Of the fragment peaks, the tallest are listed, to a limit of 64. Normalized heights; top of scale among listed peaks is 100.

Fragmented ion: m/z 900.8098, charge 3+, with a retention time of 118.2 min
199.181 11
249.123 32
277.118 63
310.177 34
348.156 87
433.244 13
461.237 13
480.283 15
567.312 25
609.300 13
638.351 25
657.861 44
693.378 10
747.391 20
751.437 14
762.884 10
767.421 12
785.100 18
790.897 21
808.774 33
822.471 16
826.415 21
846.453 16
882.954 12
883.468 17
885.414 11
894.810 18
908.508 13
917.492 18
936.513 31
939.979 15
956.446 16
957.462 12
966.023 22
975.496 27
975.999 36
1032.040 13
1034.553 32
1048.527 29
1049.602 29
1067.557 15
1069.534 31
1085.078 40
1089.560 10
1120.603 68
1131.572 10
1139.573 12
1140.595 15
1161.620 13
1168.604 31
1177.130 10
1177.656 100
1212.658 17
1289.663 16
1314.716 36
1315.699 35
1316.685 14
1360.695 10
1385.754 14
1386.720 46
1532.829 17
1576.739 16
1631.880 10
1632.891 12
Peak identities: 1177.656 y12 | 348.156 b3 | 1120.603 y22^2+ | 277.118 b2 | 1386.720 b13 | 657.861 y13^2+ | 1085.078 y21^2+ | 975.999 b19^2+ M+1 | 1314.716 y13 | 310.177 y2 | 808.774 y24^3+ | 1034.553 y20^2+ | 249.123 a2 | 1069.534 b10 | 936.513 y9 | 1168.604 b11 | 1049.602 y10 | 975.496 b19^2+ | 638.351 y6 | 567.312 y5 | 966.023 y19^2+ | 826.415 b16^2+ | 790.897 b15^2+ | 894.810 parent-18^3+ | 1212.658 y24^2+ | 1532.829 y15 | 956.446 b9 | 822.471 y8 | 1067.557 b21^2+ | 939.979 b18^2+ | 480.283 y4 | 751.437 y7 | 1385.754 y14 | 461.237 b4 | 1032.040 b20^2+ | 433.244 a4 | 908.508 y18^2+ | 1139.573 b23^2+ | 882.954 b17^2+ | 1632.891 y16 M+1 | 885.414 b8 | 693.378 y14^2+ | 1631.880 y16 | 1177.130 y23^2+
Rank 1: FEALATHDAIVFAHGALNALASGLYK (0.99)
Monoisotopic mass: 2699.4071 Da
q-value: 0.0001
Precursor neutral mass: 2699.408 Da

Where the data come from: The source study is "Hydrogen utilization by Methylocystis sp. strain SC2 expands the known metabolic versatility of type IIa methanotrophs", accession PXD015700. The origin of the sample is Methylocystis hydrogenophila. Sample conditions: strain: SC2; material: cells. The peptides come from proteins digested with trypsin. The mass spectrometer used for acquisition was Q Exactive.